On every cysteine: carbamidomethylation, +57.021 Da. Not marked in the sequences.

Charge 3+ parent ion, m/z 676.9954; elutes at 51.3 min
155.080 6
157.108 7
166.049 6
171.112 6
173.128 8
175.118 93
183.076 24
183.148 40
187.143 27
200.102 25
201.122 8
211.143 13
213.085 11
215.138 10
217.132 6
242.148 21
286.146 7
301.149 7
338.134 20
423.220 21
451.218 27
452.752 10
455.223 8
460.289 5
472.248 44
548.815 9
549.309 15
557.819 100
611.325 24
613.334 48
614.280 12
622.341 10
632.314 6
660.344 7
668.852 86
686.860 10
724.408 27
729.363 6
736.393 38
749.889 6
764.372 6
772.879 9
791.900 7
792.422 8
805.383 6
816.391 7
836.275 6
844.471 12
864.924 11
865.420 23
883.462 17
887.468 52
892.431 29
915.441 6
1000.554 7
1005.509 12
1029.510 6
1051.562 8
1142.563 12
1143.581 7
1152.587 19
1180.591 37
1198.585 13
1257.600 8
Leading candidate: AQTPSSSLDHLSESELTAR
Posterior probability: 99%
Modifications: none
Chemical formula: C83H137N25O34
Theoretical neutral mass: 2027.9760 Da
Mass error: -5.7 ppm
Cleavages seen: 11 of 18
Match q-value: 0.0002
Source protein: Isoprenyl transferase (ispU, A0A0K2GA60)
Residues: 2-20
Protein's organism: Nitrospira moscoviensis
Residues whose order the peaks leave open: A1-Q2, S7-L8, S12-E15, L16-A18
Annotated peaks:
155.080 6 unknown
157.108 7 y1-H2O
166.049 6 unknown
171.112 6 unknown
173.128 8 unknown
175.118 93 y1
183.076 24 b2-NH3
183.148 40 unknown
187.143 27 unknown
200.102 25 b2
201.122 8 unknown
211.143 13 unknown
213.085 11 unknown
215.138 10 unknown
217.132 6 unknown
242.148 21 unknown
286.146 7 unknown
301.149 7 b3
338.134 20 unknown
423.220 21 unknown
451.218 27 unknown
452.752 10 unknown
455.223 8 unknown
460.289 5 y4
472.248 44 unknown
548.815 9 unknown
549.309 15 unknown
557.819 100 unknown
611.325 24 unknown
613.334 48 unknown
614.280 12 unknown
622.341 10 unknown
632.314 6 unknown
660.344 7 unknown
668.852 86 unknown
686.860 10 unknown
724.408 27 unknown
729.363 6 y13^2+
736.393 38 unknown
749.889 6 unknown
764.372 6 y14-NH3^2+
772.879 9 y14^2+
791.900 7 unknown
792.422 8 unknown
805.383 6 unknown
816.391 7 y15^2+
836.275 6 unknown
844.471 12 unknown
864.924 11 y16^2+
865.420 23 unknown
883.462 17 unknown
887.468 52 unknown
892.431 29 y8
915.441 6 y17^2+
1000.554 7 unknown
1005.509 12 y9
1029.510 6 unknown
1051.562 8 unknown
1142.563 12 y10
1143.581 7 unknown
1152.587 19 unknown
1180.591 37 unknown
1198.585 13 unknown
1257.600 8 y11

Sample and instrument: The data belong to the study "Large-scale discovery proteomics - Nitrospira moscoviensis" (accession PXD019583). organism=Nitrospira moscoviensis. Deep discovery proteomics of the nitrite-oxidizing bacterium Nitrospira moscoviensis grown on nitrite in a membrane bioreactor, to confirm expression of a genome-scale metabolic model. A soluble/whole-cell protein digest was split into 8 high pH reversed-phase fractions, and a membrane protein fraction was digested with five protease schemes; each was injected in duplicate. Sample conditions: run type: fraction series; strain: M-1; genome: NZ_CP011801.1; material: cells; medium: NOB mineral salts medium with nitrite; setting: membrane bioreactor, steady state; extract: soluble protein fraction, high pH reversed-phase fractionated; fraction: high pH fraction 3. The proteins underwent trypsin digestion. Data were collected on Q Exactive.